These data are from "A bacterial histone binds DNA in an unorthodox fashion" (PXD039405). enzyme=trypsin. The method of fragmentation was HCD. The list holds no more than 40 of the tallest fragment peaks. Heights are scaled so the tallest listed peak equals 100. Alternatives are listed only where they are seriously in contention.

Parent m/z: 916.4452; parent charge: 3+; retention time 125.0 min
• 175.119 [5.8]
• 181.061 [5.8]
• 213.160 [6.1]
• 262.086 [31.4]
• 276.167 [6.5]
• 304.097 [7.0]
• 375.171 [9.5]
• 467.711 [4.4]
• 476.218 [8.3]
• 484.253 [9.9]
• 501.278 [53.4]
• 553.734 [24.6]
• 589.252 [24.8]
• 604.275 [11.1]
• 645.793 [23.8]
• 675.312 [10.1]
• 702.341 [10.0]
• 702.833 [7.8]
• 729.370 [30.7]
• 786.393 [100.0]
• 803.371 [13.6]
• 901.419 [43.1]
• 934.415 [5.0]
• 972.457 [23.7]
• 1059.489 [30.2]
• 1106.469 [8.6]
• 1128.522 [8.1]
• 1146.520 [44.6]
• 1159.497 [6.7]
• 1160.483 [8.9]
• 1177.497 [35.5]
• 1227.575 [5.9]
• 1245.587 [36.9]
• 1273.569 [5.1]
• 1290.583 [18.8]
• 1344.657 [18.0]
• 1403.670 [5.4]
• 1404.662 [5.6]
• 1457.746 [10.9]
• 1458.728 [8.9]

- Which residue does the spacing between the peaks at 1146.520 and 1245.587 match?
  Measured gap 99.067 versus residue mass 99.068: a match to valine (V).

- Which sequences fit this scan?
  NM(+15.99)ITGAAQMDGAILVVSSADGPMPQTR [0.99]

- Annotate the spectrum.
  [(175.119, "y1"), (213.160, "internal-LV"), (262.086, "b2"), (276.167, "y2"), (304.097, "internal-MDG"), (375.171, "b3"), (476.218, "b4"), (484.253, "y4-NH3"), (501.278, "y4"), (604.275, "b6"), (675.312, "b7"), (729.370, "y6"), (786.393, "y7"), (803.371, "b8"), (901.419, "y8"), (934.415, "b9"), (972.457, "y9"), (1059.489, "y10"), (1106.469, "b11"), (1146.520, "y11"), (1159.497, "b12-H2O"), (1177.497, "b12"), (1227.575, "y12-H2O"), (1245.587, "y12"), (1290.583, "b13"), (1344.657, "y13"), (1403.670, "b14"), (1404.662, "b14 isotope"), (1457.746, "y14")]

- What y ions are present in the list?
  y1, y2, y4, y6, y7, y8, y9, y10, y11, y12, y13 and y14.

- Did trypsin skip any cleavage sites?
  None were missed.